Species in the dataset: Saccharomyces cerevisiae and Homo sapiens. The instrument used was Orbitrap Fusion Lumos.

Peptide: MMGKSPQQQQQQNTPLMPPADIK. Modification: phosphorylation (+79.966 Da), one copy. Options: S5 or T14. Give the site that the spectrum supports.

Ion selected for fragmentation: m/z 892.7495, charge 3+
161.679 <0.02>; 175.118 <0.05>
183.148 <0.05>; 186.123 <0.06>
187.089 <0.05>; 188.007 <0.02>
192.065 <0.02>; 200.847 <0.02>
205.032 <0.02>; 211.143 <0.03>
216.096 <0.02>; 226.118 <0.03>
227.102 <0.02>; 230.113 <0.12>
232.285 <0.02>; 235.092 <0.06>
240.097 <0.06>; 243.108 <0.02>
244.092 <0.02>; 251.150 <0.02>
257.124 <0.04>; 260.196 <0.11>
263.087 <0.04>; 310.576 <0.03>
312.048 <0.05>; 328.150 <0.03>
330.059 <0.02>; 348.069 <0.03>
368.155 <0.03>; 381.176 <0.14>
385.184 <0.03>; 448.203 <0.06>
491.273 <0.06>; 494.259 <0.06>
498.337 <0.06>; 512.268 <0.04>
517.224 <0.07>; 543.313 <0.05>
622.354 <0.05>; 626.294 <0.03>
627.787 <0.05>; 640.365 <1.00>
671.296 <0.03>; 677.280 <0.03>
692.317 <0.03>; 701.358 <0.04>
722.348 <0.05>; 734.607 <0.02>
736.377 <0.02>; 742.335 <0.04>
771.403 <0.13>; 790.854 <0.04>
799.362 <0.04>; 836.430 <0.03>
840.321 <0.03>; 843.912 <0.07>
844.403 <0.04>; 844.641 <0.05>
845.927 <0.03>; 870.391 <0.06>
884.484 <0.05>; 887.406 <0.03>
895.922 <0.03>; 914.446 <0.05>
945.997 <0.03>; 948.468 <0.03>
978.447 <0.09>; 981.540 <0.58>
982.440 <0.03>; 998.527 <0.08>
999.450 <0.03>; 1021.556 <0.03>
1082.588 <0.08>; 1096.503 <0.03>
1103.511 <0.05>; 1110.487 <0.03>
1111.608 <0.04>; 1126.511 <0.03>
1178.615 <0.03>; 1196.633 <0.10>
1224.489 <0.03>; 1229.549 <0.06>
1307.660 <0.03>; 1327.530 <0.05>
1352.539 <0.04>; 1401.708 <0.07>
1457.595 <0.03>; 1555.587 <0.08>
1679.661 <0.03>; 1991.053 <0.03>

There is a fit between y10 at 1082.588, y11 at 1196.633 and b11 at 1352.539 and S5, and none between y10 at 1082.588, y11 at 1196.633 and b11 at 1352.539 and T14. The location is S5: MMGKS(+79.97)PQQQQQQNTPLMPPADIK.

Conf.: 99%
Peak annotations: int PL-CO = 183.148; int GK = 186.123; int PL = 211.143; int NT = 216.096; int PQ = 226.118; a2 = 235.092; int QN = 243.108; int QQ = 257.124; y2 = 260.196; b2 = 263.087; int PPAD = 381.176; int QQQ = 385.184; b4 = 448.203; y9++ = 491.273; int PPADI = 494.259; b5-H3PO4 = 517.224; y5 = 543.313; y6-H2O = 622.354; b11-H3PO4++ = 627.787; y6 = 640.365; b7-H3PO4 = 742.335; y7 = 771.403; b14-H3PO4++ = 799.362; b7 = 840.321; y15-H2O++ = 845.927; b8-H3PO4 = 870.391; y8 = 884.484; y9 = 981.540; y10 = 1082.588; b10-H3PO4 = 1126.511; y11-H2O = 1178.615; y11 = 1196.633; b10 = 1224.489; y12-NH3 = 1307.660; b11 = 1352.539